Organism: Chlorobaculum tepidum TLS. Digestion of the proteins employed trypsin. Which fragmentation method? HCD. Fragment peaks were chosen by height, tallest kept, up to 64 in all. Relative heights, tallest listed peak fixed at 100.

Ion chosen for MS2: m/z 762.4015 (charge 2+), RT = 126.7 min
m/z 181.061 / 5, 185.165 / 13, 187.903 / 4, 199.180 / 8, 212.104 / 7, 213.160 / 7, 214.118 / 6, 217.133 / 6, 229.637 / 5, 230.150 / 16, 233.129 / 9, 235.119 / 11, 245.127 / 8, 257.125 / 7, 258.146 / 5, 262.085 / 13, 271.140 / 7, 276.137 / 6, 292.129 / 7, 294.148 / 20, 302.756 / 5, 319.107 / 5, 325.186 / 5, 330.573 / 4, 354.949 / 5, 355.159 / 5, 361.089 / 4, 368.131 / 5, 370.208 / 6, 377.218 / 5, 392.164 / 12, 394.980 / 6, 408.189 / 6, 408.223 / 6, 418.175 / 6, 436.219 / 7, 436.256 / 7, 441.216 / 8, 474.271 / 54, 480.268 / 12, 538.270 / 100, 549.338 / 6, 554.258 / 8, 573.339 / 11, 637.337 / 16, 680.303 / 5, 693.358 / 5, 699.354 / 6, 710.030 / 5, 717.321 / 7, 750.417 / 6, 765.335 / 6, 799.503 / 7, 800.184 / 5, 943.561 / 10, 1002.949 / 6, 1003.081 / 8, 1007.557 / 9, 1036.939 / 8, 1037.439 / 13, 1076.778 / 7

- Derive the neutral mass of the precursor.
  The expression (m/z − 1.00728) × 2 evaluates to 1522.788 Da.

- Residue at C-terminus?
  Lysine, written K.

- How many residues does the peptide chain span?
  Peptide length = 14 residues.

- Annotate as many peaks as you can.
  294.148 = y2+, 441.216 = y3+, 538.270 = y4+, 637.337 = y5+, 750.417 = y6+, 1007.557 = y9+, 370.208 = b4+, 230.150 = y2-CH4SO+, 276.137 = y2-H2O+, 377.218 = y3-CH4SO+, 474.271 = y4-CH4SO+, 573.339 = y5-CH4SO+, 799.503 = y7-CH4SO+, 943.561 = y9-CH4SO+, 258.146 = internal GSL, 271.140 = internal GVN, 319.107 = internal NM(ox)G, 392.164 = internal PFM(ox), 418.175 = internal GVNM(ox)

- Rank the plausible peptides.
  VGVNM(ox)GSLIVPFM(ox)K
Match confidence: 99%

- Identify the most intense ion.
  Assignment for m/z 538.270: y4+, i.e. the last 4 residues (PFMK), charge 1+.

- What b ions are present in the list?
  b4.

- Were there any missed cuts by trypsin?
  It has none.